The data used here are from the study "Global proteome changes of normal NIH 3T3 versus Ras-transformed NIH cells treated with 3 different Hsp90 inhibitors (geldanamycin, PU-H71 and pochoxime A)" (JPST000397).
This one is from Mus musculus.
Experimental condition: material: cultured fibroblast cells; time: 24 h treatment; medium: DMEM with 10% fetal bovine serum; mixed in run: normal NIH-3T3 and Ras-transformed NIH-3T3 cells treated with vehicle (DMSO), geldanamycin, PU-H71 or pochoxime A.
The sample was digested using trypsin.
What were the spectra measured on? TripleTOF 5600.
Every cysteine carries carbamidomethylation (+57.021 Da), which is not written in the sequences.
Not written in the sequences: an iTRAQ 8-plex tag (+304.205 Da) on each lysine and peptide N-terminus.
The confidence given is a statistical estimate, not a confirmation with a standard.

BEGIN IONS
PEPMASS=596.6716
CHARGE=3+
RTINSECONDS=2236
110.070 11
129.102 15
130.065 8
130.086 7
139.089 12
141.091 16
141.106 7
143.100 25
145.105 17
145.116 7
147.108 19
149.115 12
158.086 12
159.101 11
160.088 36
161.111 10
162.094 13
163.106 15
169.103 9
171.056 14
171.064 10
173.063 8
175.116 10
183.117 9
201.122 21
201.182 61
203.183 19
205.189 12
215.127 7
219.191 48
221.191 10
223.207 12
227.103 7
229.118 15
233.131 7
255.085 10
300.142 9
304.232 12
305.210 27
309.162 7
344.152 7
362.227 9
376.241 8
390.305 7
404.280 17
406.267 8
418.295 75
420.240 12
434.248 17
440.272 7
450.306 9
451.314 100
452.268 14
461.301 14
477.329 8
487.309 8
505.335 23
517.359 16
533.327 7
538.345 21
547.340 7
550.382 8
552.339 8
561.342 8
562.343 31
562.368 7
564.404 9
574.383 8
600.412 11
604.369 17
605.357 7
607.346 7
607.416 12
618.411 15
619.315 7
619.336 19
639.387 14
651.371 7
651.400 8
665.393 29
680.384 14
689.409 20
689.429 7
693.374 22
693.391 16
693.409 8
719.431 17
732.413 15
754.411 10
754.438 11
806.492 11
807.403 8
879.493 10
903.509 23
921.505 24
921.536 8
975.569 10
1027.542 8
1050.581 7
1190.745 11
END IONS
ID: ISGMIDLDTSK 99%
Chemical formula: C63[13C]14H134N18[15N]2O25S
Share of listed intensity explained: 28%
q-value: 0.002
Protein: Oxysterol-binding protein-related protein 2 (Osbpl2, Q8BX94)
Location: 30-40
Organism: Mus musculus
Neutral mass: 1786.993 Da
Residues whose order the peaks leave open: I5-D6
Peaks accounted for:
305.210 intact tag
390.305 a1
418.295 b1
451.314 y1
477.329 a2
487.309 b2-H2O
505.335 b2
538.345 y2
562.343 b3
639.387 y3
665.393 a4
693.391 b4
754.438 y4
903.509 b6-H2O
921.505 b6